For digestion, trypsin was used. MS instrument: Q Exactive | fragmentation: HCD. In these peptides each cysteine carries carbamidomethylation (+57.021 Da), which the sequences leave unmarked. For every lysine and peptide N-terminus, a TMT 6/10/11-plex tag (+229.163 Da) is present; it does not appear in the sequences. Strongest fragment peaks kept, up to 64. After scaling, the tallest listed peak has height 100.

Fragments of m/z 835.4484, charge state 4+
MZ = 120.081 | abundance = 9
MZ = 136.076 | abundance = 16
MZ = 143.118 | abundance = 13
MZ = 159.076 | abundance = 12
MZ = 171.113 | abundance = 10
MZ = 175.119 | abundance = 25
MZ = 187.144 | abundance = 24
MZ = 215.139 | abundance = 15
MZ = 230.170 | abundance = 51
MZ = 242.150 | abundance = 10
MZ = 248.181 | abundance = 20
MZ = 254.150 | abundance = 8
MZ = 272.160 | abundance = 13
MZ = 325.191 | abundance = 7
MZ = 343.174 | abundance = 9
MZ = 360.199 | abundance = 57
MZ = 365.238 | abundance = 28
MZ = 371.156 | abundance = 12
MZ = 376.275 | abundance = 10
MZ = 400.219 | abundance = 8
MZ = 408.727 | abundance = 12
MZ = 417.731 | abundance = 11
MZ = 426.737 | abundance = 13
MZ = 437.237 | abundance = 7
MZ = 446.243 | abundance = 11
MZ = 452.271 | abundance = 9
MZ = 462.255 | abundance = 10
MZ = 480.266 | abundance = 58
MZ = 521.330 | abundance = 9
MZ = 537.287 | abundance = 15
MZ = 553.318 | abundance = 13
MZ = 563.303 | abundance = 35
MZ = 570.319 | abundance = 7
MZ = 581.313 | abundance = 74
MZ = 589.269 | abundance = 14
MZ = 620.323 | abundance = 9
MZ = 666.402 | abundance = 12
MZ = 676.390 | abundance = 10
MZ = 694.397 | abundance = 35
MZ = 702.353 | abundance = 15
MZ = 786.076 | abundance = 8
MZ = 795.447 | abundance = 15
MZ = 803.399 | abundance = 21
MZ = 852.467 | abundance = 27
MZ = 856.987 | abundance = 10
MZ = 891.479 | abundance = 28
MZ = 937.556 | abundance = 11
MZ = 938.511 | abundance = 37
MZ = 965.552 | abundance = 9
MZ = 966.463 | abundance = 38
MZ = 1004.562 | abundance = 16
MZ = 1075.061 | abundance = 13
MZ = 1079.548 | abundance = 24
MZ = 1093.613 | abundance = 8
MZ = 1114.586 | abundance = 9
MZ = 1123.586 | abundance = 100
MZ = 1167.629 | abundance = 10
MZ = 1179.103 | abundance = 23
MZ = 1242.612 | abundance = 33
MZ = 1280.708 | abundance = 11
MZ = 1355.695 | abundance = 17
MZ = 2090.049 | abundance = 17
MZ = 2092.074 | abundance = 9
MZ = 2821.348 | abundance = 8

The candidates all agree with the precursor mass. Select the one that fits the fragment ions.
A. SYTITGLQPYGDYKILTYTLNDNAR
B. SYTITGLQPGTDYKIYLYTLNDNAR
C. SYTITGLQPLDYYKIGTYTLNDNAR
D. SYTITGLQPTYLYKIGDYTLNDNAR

B fits best. Matching the b and y ions to the spectrum gives 15 for A, 21 for B, 15 for C and 15 for D.

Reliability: 99%
Fragment matches:
175.119: y1
360.199: y3
589.269: y5
702.353: y6
803.399: y7
966.463: y8
1079.548: y9
1242.612: y10
1355.695: y11
856.987: y12++
938.511: y13++
2092.074: y15
1075.061: y16++
1123.586: y17++
480.266: b2
581.313: b3
694.397: b4
795.447: b5
852.467: b6
965.552: b7
1093.613: b8
343.174: y3-NH3
1114.586: y17-H2O++
1179.103: y18-NH3++
462.255: b2-H2O
563.303: b3-H2O
676.390: b4-H2O
452.271: a2
553.318: a3
666.402: a4
937.556: a7
143.118: internal GL-CO
159.076: internal TG
171.113: internal GL
187.144: internal TI-CO
215.139: internal TI
242.150: internal LQ
254.150: internal ITG-H2O
272.160: internal ITG
371.156: internal PGTD
400.219: internal TGLQ
521.330: internal YK
891.479: internal PGTDYK
136.076: Imm-Y
230.170: whole tag